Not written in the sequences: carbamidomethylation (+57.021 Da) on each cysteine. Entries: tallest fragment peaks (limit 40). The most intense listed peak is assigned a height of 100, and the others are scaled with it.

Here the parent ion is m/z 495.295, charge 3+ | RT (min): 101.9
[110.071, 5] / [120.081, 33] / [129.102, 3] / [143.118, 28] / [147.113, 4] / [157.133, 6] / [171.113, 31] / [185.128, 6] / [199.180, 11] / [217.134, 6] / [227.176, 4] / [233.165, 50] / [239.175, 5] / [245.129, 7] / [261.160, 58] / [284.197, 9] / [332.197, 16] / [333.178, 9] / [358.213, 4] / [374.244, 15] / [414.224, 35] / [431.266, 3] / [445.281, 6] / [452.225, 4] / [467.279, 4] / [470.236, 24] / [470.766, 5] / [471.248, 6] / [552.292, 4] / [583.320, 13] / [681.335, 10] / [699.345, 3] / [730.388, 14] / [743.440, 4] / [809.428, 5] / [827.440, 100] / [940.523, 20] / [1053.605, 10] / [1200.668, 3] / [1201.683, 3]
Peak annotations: y1 at 147.11; y3 at 333.18; y4 at 470.24; y5 at 583.32; y6 at 730.39; y7 at 827.44; y7++ at 414.22; y8 at 940.52; y8++ at 470.77; y9 at 1053.61; y10 at 1200.67; b2 at 171.11; b3 at 284.20; b4 at 431.27; y1-H2O at 129.10; y4-H2O at 452.23; y7-H2O at 809.43; a2 at 143.12; internal-AL-CO at 157.13; internal-AL at 185.13; internal-LL-CO at 199.18; internal-PF-CO at 217.13; internal-LL at 227.18; internal-LF-CO at 233.17; internal-PF at 245.13; internal-LF at 261.16; internal-ALF at 332.20; internal-LPF at 358.21; internal-LFL at 374.24; internal-ALFL at 445.28; internal-PFLHG at 552.29; internal-PFLHGE at 681.34; immonium H at 110.07; immonium F at 120.08
Candidate peptides:
1) VALFLLPFLHGEK: 0.99
Modified residues: none; Monoisotopic mass: 1482.8599 Da; Share of listed intensity explained: 96%; Bond coverage: 10 of 12; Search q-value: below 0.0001; Species: Toxoplasma gondii; Stretches of unproven order: V1-A2, G11-E12

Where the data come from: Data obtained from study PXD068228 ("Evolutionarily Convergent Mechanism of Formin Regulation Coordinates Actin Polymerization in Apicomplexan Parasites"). Taxon: Toxoplasma gondii ME49. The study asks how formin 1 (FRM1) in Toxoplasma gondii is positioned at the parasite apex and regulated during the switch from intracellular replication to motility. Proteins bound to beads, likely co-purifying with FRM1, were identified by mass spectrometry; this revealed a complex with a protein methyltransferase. Recorded for this sample: strain: ME49; extract: in-gel tryptic digest. The peptides result from digestion with trypsin. The instrument used was Orbitrap Eclipse.